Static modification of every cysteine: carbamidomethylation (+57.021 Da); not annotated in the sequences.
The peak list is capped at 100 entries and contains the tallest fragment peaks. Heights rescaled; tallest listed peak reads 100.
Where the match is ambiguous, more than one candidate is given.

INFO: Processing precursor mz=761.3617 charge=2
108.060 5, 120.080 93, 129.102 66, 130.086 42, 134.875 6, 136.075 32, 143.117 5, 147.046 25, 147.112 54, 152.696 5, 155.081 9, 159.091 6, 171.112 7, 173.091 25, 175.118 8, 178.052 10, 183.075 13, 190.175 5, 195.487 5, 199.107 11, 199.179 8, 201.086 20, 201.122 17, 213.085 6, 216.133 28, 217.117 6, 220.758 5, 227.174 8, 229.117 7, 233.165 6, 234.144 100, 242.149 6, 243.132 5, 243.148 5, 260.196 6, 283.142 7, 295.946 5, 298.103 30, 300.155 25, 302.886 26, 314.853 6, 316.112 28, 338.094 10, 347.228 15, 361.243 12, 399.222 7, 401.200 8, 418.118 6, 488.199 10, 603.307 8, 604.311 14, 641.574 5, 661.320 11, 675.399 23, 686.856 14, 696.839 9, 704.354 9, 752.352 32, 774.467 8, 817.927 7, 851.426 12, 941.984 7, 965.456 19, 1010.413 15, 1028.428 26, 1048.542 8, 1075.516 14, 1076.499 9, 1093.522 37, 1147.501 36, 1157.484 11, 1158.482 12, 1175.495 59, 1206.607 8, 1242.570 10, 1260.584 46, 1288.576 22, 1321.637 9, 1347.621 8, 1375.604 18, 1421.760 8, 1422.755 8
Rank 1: not identified

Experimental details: Source species: Mus musculus. Sample conditions: genotype: wild type; treatment: anti-DBT antibody pull-down. Digest: trypsin. The peptide ions were fragmented by HCD; the mass spectrometer was Q Exactive.